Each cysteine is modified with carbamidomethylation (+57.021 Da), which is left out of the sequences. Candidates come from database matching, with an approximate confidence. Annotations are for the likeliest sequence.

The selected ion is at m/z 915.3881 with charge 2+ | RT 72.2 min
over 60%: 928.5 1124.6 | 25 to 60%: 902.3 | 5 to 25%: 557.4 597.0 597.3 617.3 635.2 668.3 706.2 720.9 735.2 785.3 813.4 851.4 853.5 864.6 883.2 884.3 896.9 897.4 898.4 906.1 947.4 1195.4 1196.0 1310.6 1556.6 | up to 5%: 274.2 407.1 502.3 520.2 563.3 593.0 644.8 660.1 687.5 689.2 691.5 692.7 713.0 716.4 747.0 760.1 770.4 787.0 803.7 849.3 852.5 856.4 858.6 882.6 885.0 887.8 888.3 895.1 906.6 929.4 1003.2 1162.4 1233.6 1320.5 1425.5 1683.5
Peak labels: 274.2 -> b2, 502.3 -> b4-H2O, 520.2 -> b4, 597.3 -> y5, 617.3 -> b5-H2O, 635.2 -> b5, 668.3 -> y6, 706.2 -> b6, 785.3 -> b7-H2O, 813.4 -> y7-H2O, 884.3 -> b8-H2O, 902.3 -> b8, 906.1 -> precursor-H2O++, 928.5 -> y8, 929.4 -> y8 iso1, 1124.6 -> y10, 1162.4 -> b10, 1195.4 -> y11, 1233.6 -> b11, 1310.6 -> y12, 1320.5 -> b12, 1425.5 -> y13, 1556.6 -> y14, 1683.5 -> b15
Shortlist:
1) LCMDDAPVPYASSM(ox)EK (confidence 0.99)
PTMs: oxidation on M14; Species: Prymnesium parvum; Order taken from the database: L1-C2, P7-V8, P9-Y10, S13-E15

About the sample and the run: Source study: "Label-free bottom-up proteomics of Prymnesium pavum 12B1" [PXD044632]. Biological source: Prymnesium parvum. Sample details: strain: 12B1; material: lyophilized cell pellet; extract: tryptic peptides (urea/SDS lysate). Proteolytic enzyme: trypsin. Mass spectrometer: Orbitrap Fusion. Fragmentation method: CID. Low-resolution MS/MS; allow 0.5 m/z on fragment masses.